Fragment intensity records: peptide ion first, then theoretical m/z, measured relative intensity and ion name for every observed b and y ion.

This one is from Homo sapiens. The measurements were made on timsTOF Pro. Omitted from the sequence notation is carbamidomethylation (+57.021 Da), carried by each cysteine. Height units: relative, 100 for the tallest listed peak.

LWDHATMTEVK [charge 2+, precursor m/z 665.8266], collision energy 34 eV
415.198 = 68 (b3+)
476.271 = 64 (y4+)
607.312 = 74 (y5+)
623.294 = 92 (b5+)
708.360 = 89 (y6+)
724.341 = 83 (b6+)
779.397 = 89 (y7+)
916.456 = 100 (y8+)
1085.472 = 90 (b9+)
1184.541 = 64 (b10+)

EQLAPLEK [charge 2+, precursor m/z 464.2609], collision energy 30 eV
276.155 = 57 (y2+)
371.193 = 46 (b3+)
389.239 = 91 (y3+)
486.292 = 100 (y4+)
557.329 = 96 (y5+)
670.413 = 41 (y6+)
798.472 = 38 (y7+)

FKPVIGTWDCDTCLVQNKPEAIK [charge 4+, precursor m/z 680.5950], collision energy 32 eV
331.234 = 93 (y3+)
557.329 = 100 (y5+)
585.376 = 54 (b5+)
650.358 = 81 (y11++)
700.882 = 72 (y12++)
743.445 = 59 (b7+)
838.411 = 80 (y14++)
895.924 = 51 (y15++)
927.526 = 76 (y8+)
929.524 = 57 (b8+)
1026.594 = 46 (y9+)
1044.551 = 55 (b9+)
1139.678 = 53 (y10+)

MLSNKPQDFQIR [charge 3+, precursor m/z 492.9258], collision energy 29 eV
288.203 = 51 (y2+)
416.262 = 33 (y3+)
516.285 = 46 (y8++)
563.330 = 100 (y4+)
573.307 = 41 (y9++)
616.823 = 38 (y10++)
671.354 = 21 (b6+)
673.365 = 52 (y11++)
678.357 = 93 (y5+)
806.416 = 39 (y6+)
903.468 = 82 (y7+)

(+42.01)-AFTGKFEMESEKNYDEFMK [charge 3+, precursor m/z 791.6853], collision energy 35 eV
362.171 = 100 (b3+)
412.203 = 81 (b7++)
425.222 = 69 (y3+)
537.750 = 75 (y8++)
542.244 = 52 (b9++)
554.264 = 82 (y4+)
669.291 = 44 (y5+)
694.356 = 69 (b6+)
714.329 = 57 (b12++)
823.398 = 14 (b7+)
832.355 = 54 (y6+)
910.396 = 67 (b15++)
913.884 = 37 (y14++)
946.398 = 37 (y7+)
1006.442 = 33 (y16++)
1056.966 = 47 (y17++)
1113.972 = 70 (b18++)
1299.556 = 7 (b11+)

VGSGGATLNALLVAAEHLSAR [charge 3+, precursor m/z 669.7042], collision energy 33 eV
292.169 = 82 (y5++)
333.188 = 71 (y3+)
358.172 = 47 (b5+)
530.257 = 33 (b7+)
583.331 = 57 (y5+)
590.346 = 53 (y11++)
625.864 = 100 (y12++)
682.886 = 80 (y13++)
712.374 = 39 (y6+)
739.428 = 77 (y14++)
757.384 = 43 (b9+)
783.411 = 51 (y7+)
828.421 = 39 (b10+)
853.981 = 43 (y17++)
854.448 = 49 (y8+)
882.492 = 52 (y18++)
926.008 = 43 (y19++)
953.516 = 51 (y9+)
954.518 = 97 (y20++)
1066.600 = 63 (y10+)
1179.684 = 50 (y11+)
1224.695 = 31 (b14+)